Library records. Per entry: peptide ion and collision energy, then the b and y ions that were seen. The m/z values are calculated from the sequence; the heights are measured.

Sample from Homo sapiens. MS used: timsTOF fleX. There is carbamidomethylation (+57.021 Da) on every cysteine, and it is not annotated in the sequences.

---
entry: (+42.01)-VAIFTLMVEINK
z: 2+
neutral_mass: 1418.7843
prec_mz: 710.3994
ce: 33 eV
mz: [846.475, 947.523, 1094.591, 1159.643, 1207.676]
intensity: [83, 73, 41, 33, 100]
assignment: ["y7", "y8", "y9", "b10", "y10"]

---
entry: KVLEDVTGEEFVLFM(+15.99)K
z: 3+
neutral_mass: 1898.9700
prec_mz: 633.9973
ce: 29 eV
mz: [400.722, 441.217, 465.244, 550.777, 554.301, 558.276, 585.324, 624.311, 653.369, 673.846, 684.393, 785.440, 800.438, 842.462, 929.480, 971.504, 1100.547, 1115.544, 1247.615, 1346.684]
intensity: [13, 62, 100, 74, 99, 58, 58, 71, 88, 93, 68, 82, 67, 52, 63, 54, 68, 54, 46, 27]
assignment: ["y6²⁺", "y3", "y7²⁺", "b10²⁺", "y4", "y9²⁺", "b5", "b11²⁺", "y5", "b12²⁺", "b6", "b7", "y6", "b8", "y7", "b9", "b10", "y9", "b11", "b12"]

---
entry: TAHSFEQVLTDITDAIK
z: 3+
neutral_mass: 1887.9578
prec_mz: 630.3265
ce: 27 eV
mz: [401.180, 438.737, 446.261, 450.714, 495.279, 544.814, 547.309, 557.780, 615.293, 660.393, 671.836, 673.294, 775.420, 801.353, 815.391, 871.933, 876.467, 900.421, 989.551, 1013.505, 1088.620]
intensity: [64, 56, 53, 57, 48, 63, 75, 32, 71, 72, 62, 25, 100, 79, 25, 61, 68, 54, 34, 32, 33]
assignment: ["b7²⁺", "y8²⁺", "y4", "b8²⁺", "y9²⁺", "y10²⁺", "y5", "b10²⁺", "b11²⁺", "y6", "b12²⁺", "b6", "y7", "b7", "b15²⁺", "b16²⁺", "y8", "b8", "y9", "b9", "y10"]

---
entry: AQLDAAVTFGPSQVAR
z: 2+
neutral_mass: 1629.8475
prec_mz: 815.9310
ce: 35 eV
mz: [246.156, 345.224, 428.214, 473.283, 499.251, 560.315, 570.288, 657.368, 669.357, 714.389, 770.404, 861.458, 917.473, 962.505, 974.494, 1061.574, 1132.611, 1158.579, 1203.648, 1318.675, 1385.706, 1431.759, 1456.743]
intensity: [17, 10, 17, 12, 16, 17, 25, 34, 18, 100, 21, 34, 22, 49, 12, 40, 10, 5, 18, 21, 7, 2, 10]
assignment: ["y2", "y3", "b4", "y4", "b5", "y5", "b6", "y6", "b7", "y7", "b8", "y8", "b9", "y9", "b10", "y10", "y11", "b12", "y12", "y13", "b14", "y14", "b15"]